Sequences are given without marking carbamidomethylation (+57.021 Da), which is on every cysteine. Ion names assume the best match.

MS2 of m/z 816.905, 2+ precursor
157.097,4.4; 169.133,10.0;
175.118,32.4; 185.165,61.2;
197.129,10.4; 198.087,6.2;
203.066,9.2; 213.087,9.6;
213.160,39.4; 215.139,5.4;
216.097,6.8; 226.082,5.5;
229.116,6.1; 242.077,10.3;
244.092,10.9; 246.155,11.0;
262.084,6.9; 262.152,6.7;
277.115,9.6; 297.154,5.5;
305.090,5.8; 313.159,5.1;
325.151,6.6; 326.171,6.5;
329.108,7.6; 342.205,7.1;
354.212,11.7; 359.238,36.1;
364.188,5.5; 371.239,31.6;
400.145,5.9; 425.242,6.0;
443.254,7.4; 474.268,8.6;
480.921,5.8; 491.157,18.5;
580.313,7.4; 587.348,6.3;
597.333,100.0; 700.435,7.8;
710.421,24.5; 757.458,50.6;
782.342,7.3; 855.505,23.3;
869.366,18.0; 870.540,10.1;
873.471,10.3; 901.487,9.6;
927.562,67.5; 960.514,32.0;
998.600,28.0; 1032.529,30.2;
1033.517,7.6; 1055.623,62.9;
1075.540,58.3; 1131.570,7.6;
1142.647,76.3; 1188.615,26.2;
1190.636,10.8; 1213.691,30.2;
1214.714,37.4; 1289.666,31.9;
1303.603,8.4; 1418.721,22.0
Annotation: 175.118 y1 | 246.155 y2 | 359.238 y3 | 474.268 y4 | 587.348 y5 | 700.435 y6 | 757.458 y7 | 870.540 y8 | 927.562 y9 | 998.600 y10 | 1055.623 y11 | 1142.647 y12 | 1213.691 y13 | 203.066 b2 | 491.157 b5 | 242.077 b3-H2O | 198.087 int ASG-H2O | 216.097 int ASG | 305.090 int SGC
Best match: DSGCASGAGLGLLDIAR - 0.99
Modified residues: only the fixed ones | Cleavages seen: 14 of 16 | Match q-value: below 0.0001 | Source protein: ATP-binding protein (PA0171, Q9I6W1) | Organism: Pseudomonas aeruginosa | Neutral mass: 1631.795 Da
Probable second peptide in the scan: LVETLDSYIPEPVR (2+, m/z 815.94): 213.160 b2 | 342.205 b3 | 371.239 y3 | 597.333 y5 | 710.421 y6 | 960.514 y8 | 1075.540 y9 | 1289.666 y11 | 1418.721 y12

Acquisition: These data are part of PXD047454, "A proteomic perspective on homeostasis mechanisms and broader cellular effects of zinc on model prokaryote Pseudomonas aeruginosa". Origin (species): Pseudomonas aeruginosa PAO1. Cell pellets lysed in HEPES/SDS, benzonase, DTT/iodoacetamide, magnetic bead (SP3-like) clean-up, trypsin digestion; C18 nanoLC 240-min gradient on Q Exactive, DDA top10 and DIA 24 m/z windows. Recorded for this sample: material: cells; medium: M9 minimal medium; time: 16 h (mid-log phase). Proteolysis: trypsin. The experiment used Q Exactive as its mass spectrometer.